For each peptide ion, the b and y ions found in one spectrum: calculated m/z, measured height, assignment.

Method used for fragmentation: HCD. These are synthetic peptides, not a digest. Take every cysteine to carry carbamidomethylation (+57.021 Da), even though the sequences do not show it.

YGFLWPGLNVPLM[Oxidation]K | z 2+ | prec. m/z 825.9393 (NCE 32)
984.555 [100.00] y9
504.285 [93.02] y4
368.160 [77.00] b3
667.324 [20.00] b5
1170.634 [16.00] y10
221.092 [15.00] b2
492.781 [13.00] y9++
294.148 [9.00] y2
603.353 [7.00] y5
887.502 [7.00] y8
585.821 [6.00] y10++
717.396 [5.00] y6
830.480 [3.00] y7
147.113 [2.00] y1
407.232 [2.00] y3
1283.718 [2.00] y11
764.377 [1.00] b6

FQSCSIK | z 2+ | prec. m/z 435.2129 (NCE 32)
594.292 [100.00] y5
147.113 [26.00] y1
722.350 [21.00] y6
347.229 [16.00] y3
276.134 [14.00] b2
260.197 [12.00] y2
507.260 [12.00] y4

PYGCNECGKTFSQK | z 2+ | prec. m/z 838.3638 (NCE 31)
708.306 [100.00] y12++
789.837 [83.35] y13++
1415.604 [55.57] y12
362.203 [50.00] y3
610.320 [44.43] y5
955.467 [44.43] y8
261.123 [33.33] b2
318.145 [27.78] b3
509.272 [27.78] y4
1198.552 [27.78] y10
478.175 [22.22] b4
1066.408 [22.22] b9
1084.509 [22.22] y9
147.113 [16.66] y1
275.171 [16.66] y2
721.261 [16.66] b6
765.311 [16.66] b13++
1314.524 [16.66] b11
1358.583 [16.66] y11
592.218 [11.11] b5
679.795 [11.11] y11++
881.292 [11.11] b7
1167.456 [11.11] b10
1401.556 [11.11] b12
1578.667 [11.11] y13
701.282 [5.55] b12++

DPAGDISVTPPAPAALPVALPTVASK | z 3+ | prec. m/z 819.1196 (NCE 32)
982.593 [100.00] y10
602.351 [47.00] y6
856.405 [35.01] b9
786.472 [24.00] y8
491.800 [20.00] y10++
1121.547 [20.00] b12
569.257 [15.00] b6
341.146 [12.00] b4
456.173 [12.00] b5
715.435 [12.00] y7
755.357 [8.00] b8
800.477 [8.00] y17++
885.540 [7.00] y9
284.124 [6.00] b3
656.289 [6.00] b7
1095.677 [6.00] y11
147.113 [4.00] y1
213.087 [4.00] b2
305.182 [4.00] y3
234.145 [3.00] y2
548.342 [3.00] y11++
1334.804 [3.00] y14
404.250 [2.00] y4
1166.714 [2.00] y12
1237.751 [2.00] y13
1360.674 [2.00] b15
1473.758 [2.00] b16
443.274 [1.00] y9++
953.457 [1.00] b10

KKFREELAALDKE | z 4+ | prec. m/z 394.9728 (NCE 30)
501.790 [100.00] b8++
129.102 [83.98] b2++
391.182 [75.98] y3
466.272 [66.99] b7++
537.309 [50.98] b9++
504.266 [43.99] y4
276.155 [40.99] y2
575.304 [24.00] y5
409.730 [23.00] b6++
252.637 [12.00] y4++
818.452 [5.00] b6
148.060 [3.00] y1
288.155 [3.00] y5++
646.341 [3.00] y6
931.536 [3.00] b7
1002.573 [3.00] b8
257.197 [2.00] b2
396.236 [2.00] b10+++
273.489 [1.00] b6+++
311.184 [1.00] b7+++
345.208 [1.00] b5++
560.367 [1.00] b4

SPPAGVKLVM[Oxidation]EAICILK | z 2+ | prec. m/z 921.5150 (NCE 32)
829.473 [100.00] y15++
509.272 [87.50] b6
185.092 [81.25] b2
877.999 [75.00] y16++
533.312 [68.75] y4
598.821 [68.75] b12++
260.197 [62.50] y2
735.378 [62.50] b14++
1205.663 [56.25] y10
750.451 [43.75] b8
147.113 [37.50] y1
353.182 [37.50] b4
655.363 [37.50] b13++
849.519 [37.50] b9
1092.579 [37.50] y9
1309.718 [37.50] b13
1333.758 [37.50] y11
1657.938 [37.50] y15
373.281 [31.25] y3
637.367 [31.25] b7
993.511 [31.25] y8
282.145 [25.00] b3
410.203 [25.00] b5
717.433 [25.00] y6
791.920 [25.00] b15++
1196.634 [25.00] b12
667.383 [18.75] y11++
745.428 [18.75] y13++
848.462 [12.50] b16++
1125.597 [12.50] b11
1469.749 [12.50] b14
1489.848 [12.50] y13
1582.833 [12.50] b15
1560.885 [6.25] y14

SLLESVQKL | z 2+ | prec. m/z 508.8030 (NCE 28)
816.483 [100.00] y7
201.123 [64.01] b2
703.398 [60.99] y6
574.356 [43.99] y5
260.197 [18.99] y2
314.207 [14.00] b3
408.745 [13.00] y7++
388.255 [11.00] y3
443.250 [8.00] b4
487.324 [7.00] y4
132.102 [3.00] y1
530.282 [2.00] b5
629.350 [2.00] b6
757.409 [2.00] b7
465.287 [1.00] y8++
929.567 [1.00] y8

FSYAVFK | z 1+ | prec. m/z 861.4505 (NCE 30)
469.208 [100.00] b4
294.181 [70.02] y2
398.171 [56.98] b3
393.250 [39.99] y3
235.108 [28.00] b2
568.277 [27.00] b5
464.287 [22.00] y4
147.113 [15.00] y1
627.350 [14.00] y5
714.382 [9.00] y6
715.345 [6.00] b6

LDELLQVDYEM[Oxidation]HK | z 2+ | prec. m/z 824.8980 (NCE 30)
358.161 [100.00] b3
471.245 [56.01] b4
937.408 [43.99] y7
838.340 [41.99] y6
1065.467 [41.99] y8
229.118 [38.99] b2
1178.551 [37.01] y9
723.313 [18.01] y5
584.329 [13.00] b5
284.172 [12.00] y2
431.207 [10.00] y3
560.250 [8.00] y4
589.779 [8.00] y9++
712.388 [7.00] b6
147.113 [5.00] y1
646.321 [5.00] y10++
710.842 [5.00] y11++
768.356 [4.00] y12++
1291.635 [4.00] y10
811.456 [2.00] b7
1420.678 [2.00] y11

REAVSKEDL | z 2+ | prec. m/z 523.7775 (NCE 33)
458.230 [100.00] b8++
400.717 [54.98] b7++
671.383 [54.98] b6
543.289 [49.00] b5
456.257 [40.99] b4
247.129 [21.00] y2
800.426 [18.99] b7
132.102 [13.00] y1
357.188 [5.00] b3
504.266 [5.00] y4
591.298 [5.00] y5
915.453 [5.00] b8
286.151 [3.00] b2
376.171 [3.00] y3
336.195 [2.00] b6++

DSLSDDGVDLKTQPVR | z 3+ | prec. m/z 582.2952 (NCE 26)
715.368 [100.00] y13++
771.910 [30.00] y14++
671.852 [23.00] y12++
556.825 [10.00] y10++
614.338 [10.00] y11++
203.066 [9.00] b2
600.346 [5.00] y5
316.150 [3.00] b3
371.240 [3.00] y3
421.266 [3.00] y7++
478.780 [3.00] y8++
728.441 [3.00] y6
841.525 [3.00] y7
956.552 [3.00] y8
403.182 [2.00] b4
499.299 [1.00] y4